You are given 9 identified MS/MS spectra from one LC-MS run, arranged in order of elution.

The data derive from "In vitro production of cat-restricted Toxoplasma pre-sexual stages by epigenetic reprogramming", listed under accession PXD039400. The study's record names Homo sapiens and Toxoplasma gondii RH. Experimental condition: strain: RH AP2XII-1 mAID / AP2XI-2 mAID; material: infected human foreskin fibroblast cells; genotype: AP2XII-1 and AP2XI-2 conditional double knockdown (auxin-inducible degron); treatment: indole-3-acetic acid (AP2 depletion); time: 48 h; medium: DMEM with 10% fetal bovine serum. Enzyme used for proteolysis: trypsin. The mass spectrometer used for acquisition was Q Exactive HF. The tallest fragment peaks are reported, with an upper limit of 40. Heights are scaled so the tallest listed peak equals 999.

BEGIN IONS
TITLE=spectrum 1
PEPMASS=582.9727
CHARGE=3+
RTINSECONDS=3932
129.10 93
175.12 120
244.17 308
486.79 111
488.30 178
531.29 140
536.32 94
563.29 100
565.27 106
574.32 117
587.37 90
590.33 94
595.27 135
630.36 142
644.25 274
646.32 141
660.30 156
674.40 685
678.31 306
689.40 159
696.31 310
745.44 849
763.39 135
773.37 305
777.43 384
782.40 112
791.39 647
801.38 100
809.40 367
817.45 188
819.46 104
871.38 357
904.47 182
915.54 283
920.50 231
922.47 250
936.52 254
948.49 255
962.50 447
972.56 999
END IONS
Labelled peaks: {"175.12": "y1", "488.30": "y4", "587.37": "y5", "674.40": "y6", "745.44": "y7", "915.54": "y9", "972.56": "y10", "486.79": "y10++", "644.25": "b6-H2O", "871.38": "b9-H2O"}
Ranked matches: {"QTTSEDIGGLASVANKR": "strong"}
Calculated mass: 1745.8908 Da

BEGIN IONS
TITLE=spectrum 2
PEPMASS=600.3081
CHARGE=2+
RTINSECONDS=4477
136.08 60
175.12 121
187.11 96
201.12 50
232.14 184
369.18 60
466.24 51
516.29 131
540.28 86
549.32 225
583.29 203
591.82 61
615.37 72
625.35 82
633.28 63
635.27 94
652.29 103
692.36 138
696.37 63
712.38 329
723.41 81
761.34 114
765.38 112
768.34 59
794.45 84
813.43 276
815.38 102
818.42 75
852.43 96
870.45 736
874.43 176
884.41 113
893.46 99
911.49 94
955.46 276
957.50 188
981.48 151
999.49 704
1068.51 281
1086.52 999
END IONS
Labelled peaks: {"175.12": "y1", "549.32": "y5", "712.38": "y6", "813.43": "y7", "870.45": "y8", "999.49": "y9", "1086.52": "y10", "201.12": "b2", "852.43": "y8-H2O", "981.48": "y9-H2O", "1068.51": "y10-H2O", "369.18": "b4-H2O", "761.34": "b8-H2O", "136.08": "Imm-Y"}
Ranked matches: {"ISEGTYGAVFR": "very strong"}
Calculated mass: 1198.5982 Da

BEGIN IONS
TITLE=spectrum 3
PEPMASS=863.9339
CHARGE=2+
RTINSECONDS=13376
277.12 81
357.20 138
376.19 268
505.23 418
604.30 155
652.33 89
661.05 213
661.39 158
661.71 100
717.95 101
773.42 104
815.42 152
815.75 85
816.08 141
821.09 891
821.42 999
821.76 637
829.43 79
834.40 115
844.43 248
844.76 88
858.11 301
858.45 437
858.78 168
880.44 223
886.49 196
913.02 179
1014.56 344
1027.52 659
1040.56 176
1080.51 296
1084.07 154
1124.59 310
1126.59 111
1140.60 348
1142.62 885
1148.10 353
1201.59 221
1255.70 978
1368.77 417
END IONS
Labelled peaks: {"652.33": "y5", "880.44": "y7", "1027.52": "y8", "1140.60": "y9"}
Ranked matches: {"TEQDLLFDIDQVYK": "strong"}
Calculated mass: 1725.8461 Da
Probable co-eluting peptide: KDLLLQQLNLLEER (2+), giving y6 773.42, y7 886.49, y8 1014.56, y9 1142.62, y10 1255.70

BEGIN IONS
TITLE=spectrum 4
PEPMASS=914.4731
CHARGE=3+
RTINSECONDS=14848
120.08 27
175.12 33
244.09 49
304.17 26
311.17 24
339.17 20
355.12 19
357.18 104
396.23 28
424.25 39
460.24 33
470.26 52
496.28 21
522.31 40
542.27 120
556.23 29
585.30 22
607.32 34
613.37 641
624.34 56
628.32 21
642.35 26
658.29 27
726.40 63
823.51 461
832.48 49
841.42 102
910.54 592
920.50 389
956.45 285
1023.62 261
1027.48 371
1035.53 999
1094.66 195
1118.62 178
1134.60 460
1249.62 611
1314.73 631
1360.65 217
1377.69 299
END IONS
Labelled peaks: {"613.37": "y6", "823.51": "y8", "910.54": "y9", "1023.62": "y10", "1094.66": "y11", "244.09": "b2", "357.18": "b3", "470.26": "b4", "642.35": "b6", "339.17": "b3-H2O", "624.34": "b6-H2O", "396.23": "internal IPQG"}
Ranked matches: {"ENLIATLQC(cam)SSEETAAISPIPQGLAK": "strong"}
Calculated mass: 2740.3953 Da

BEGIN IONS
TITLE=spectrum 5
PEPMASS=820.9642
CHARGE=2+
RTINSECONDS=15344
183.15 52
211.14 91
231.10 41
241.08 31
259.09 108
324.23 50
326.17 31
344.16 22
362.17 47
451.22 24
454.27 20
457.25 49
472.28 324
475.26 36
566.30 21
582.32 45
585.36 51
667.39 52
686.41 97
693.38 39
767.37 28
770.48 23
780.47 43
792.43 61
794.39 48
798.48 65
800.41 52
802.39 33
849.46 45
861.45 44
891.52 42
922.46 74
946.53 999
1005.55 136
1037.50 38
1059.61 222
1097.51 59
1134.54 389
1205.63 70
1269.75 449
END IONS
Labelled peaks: {"472.28": "y4", "585.36": "y5", "686.41": "y6", "946.53": "y8", "1059.61": "y9", "1269.75": "y11", "259.09": "b2", "582.32": "b5", "454.27": "y4-H2O", "241.08": "b2-H2O", "451.22": "b4-H2O", "231.10": "a2", "183.15": "internal IP-CO", "211.14": "internal IP", "324.23": "internal IPL", "326.17": "internal PLD", "344.16": "internal PYT-H2O", "362.17": "internal PYT", "475.26": "internal LPYT"}
Ranked matches: {"EEIPLLPYTLPLDK": "very strong"}
Calculated mass: 1639.9073 Da
Probable co-eluting peptide: RLFEFVVNPNLPDQLDEVYR (3+), giving y4 566.30, b5 693.38, b7 891.52, y7 922.46, b8 1005.55, y8 1037.50, y9 1134.54

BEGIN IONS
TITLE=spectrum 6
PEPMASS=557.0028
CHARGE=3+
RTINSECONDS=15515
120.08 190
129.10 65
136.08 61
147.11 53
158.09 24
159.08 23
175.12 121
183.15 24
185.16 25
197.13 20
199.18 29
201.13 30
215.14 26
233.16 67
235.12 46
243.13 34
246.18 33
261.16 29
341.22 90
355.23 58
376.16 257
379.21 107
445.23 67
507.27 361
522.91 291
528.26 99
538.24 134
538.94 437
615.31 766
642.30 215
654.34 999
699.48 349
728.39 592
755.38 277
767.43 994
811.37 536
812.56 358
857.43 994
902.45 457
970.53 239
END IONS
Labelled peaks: {"147.11": "y1", "246.18": "y2", "699.48": "y6", "812.56": "y7", "615.31": "b5", "728.39": "b6", "857.43": "b7", "970.53": "b8", "129.10": "y1-H2O", "341.22": "internal LVQ", "355.23": "internal QLI"}
Ranked matches: {"TREVELELVQLIVK": "strong"}
Calculated mass: 1667.9822 Da

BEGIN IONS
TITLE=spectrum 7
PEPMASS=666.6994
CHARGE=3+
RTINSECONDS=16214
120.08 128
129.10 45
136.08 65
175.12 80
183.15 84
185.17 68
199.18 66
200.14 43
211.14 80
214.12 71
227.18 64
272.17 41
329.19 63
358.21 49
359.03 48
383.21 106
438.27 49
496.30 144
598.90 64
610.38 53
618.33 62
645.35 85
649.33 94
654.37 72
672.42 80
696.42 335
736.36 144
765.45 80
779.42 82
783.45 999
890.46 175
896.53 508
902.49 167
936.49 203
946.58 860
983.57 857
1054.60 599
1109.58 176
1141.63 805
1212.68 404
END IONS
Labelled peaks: {"175.12": "y1", "383.21": "y3", "496.30": "y4", "696.42": "y6", "783.45": "y7", "896.53": "y8", "983.57": "y9", "1054.60": "y10", "1141.63": "y11", "1212.68": "y12", "214.12": "b2", "765.45": "y7-H2O", "779.42": "y15-NH3++", "654.37": "b6-H2O", "183.15": "internal PL-CO", "199.18": "internal LL-CO", "211.14": "internal PL", "227.18": "internal LL", "358.21": "internal PLF", "120.08": "Imm-F"}
Ranked matches: {"VNPLFTNASASLSSLLAHR": "very strong"}
Calculated mass: 1997.0694 Da

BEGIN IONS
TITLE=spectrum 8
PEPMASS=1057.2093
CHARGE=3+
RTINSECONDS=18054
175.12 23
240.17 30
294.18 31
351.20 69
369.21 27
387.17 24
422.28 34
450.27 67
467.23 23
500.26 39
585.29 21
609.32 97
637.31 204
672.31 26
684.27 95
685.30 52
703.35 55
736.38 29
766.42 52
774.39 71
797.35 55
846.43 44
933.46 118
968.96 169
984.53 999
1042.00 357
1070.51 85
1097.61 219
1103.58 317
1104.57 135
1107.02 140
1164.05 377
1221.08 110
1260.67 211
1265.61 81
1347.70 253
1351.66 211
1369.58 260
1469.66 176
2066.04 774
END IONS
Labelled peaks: {"175.12": "y1", "467.23": "y3", "703.35": "y5", "774.39": "y6", "984.53": "y8", "1097.61": "y9", "1260.67": "y10", "1347.70": "y11", "2066.04": "y17", "1351.66": "y23++", "369.21": "b4", "1104.57": "b11", "351.20": "b4-H2O", "450.27": "b5-H2O", "240.17": "a3", "387.17": "internal PSMA", "500.26": "internal PSMAL", "637.31": "internal PSMALH"}
Ranked matches: {"GPLTVPSMALHPEDTYLSYLPLAHVYER": "strong"}
Calculated mass: 3168.5954 Da

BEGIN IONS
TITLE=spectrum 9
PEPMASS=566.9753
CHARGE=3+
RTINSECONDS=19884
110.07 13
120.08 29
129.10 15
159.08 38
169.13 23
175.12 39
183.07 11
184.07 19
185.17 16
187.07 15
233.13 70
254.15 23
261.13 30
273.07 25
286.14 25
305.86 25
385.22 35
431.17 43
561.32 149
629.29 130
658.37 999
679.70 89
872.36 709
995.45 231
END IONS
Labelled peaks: {"175.12": "y1", "561.32": "y4", "658.37": "y5", "187.07": "b2", "286.14": "b3"}
Ranked matches: {"DAVLEALDTIPSLWR": "strong"}
Calculated mass: 1697.8988 Da